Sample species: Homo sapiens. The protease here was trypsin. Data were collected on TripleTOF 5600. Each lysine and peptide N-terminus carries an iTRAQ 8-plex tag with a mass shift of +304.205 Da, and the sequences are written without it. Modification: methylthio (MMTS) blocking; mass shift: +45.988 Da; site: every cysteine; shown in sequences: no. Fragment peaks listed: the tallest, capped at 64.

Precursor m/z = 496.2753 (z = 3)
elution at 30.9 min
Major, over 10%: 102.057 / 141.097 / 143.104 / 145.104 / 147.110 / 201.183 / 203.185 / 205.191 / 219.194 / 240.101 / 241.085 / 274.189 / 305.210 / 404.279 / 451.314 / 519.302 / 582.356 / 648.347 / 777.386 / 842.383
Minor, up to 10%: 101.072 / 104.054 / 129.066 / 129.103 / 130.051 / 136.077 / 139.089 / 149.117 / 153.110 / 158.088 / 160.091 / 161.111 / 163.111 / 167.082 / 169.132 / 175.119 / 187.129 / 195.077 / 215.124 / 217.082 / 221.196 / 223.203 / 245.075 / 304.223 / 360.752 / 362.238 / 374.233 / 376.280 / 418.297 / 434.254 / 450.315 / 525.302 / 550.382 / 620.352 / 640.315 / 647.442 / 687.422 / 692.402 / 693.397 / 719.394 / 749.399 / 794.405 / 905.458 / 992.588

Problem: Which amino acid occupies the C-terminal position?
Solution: K (lysine).

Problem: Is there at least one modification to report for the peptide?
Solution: Modifications to report: none.

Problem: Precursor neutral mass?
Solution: Multiplying (m/z − 1.00728) by 3 gives a neutral mass of 1485.804 Da.

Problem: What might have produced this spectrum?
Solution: VDEEQMK
Conf.: highly likely, 90%

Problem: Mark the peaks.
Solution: y1 (451.314), y2 (582.356), b1 (404.279), b2 (519.302), b3 (648.347), b4 (777.386), b5 (905.458), y3-H2O (692.402), y3-NH3 (693.397), a1 (376.280), a3 (620.352), a4 (749.399), internal DE-CO (217.082), internal DE (245.075), imm(M) (104.054), intact tag (305.210)

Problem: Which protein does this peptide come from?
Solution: X-ray repair cross-complementing protein 5 (XRCC5, P13010), residues 326 to 332.